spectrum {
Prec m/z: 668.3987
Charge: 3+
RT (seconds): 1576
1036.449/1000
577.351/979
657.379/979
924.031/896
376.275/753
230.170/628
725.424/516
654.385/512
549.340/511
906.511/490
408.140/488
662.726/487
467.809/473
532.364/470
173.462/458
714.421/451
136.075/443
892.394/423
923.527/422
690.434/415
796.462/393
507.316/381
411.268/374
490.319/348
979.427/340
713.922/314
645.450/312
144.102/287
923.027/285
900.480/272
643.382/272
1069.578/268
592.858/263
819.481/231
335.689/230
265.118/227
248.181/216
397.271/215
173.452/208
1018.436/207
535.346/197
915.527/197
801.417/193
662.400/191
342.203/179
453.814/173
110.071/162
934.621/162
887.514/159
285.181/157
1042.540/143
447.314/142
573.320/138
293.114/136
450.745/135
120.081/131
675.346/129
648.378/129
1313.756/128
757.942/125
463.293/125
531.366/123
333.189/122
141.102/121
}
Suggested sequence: [TMT6plex]-K[TMT6plex]SFLYSELSNK[TMT6plex] (99%)
Mass error: +1.7 ppm
Intensity explained: 43%
Bonds covered: 8 of 10
From protein: A-kinase anchor protein 4 (AKAP4, Q5JQC9)
Observed mass: 2002.174 Da
Cleavage: one end was not made by the enzyme
Residues whose order the peaks leave open: K1-F3
Annotated peaks: 577.351 [y(3)]; 657.379 [b(7)^2]; 376.275 [y(1)]; 230.170 [cleaved tag]; 549.340 [b(5)^2]; 906.511 [y(6)]; 662.726 [p-17^3]; 467.809 [b(4)^2]; 714.421 [b(8)^2+i]; 136.075 [immonium Y]; 690.434 [y(4)]; 411.268 [b(3)^2]; 490.319 [y(2)]; 713.922 [b(8)^2]; 1069.578 [y(7)]; 592.858 [b(6)^2]; 819.481 [y(5)]; 662.400 [p-18^3]; 934.621 [b(4)]; 120.081 [immonium F]; 648.378 [b(7)-18^2]; 1313.756 [b(7)]

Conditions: The sample material stems from Homo sapiens. Sample details: material: sperm from semen; clinical group: normal. Digestion: trypsin. MS2 spectra: HCD, acquired on Orbitrap Fusion.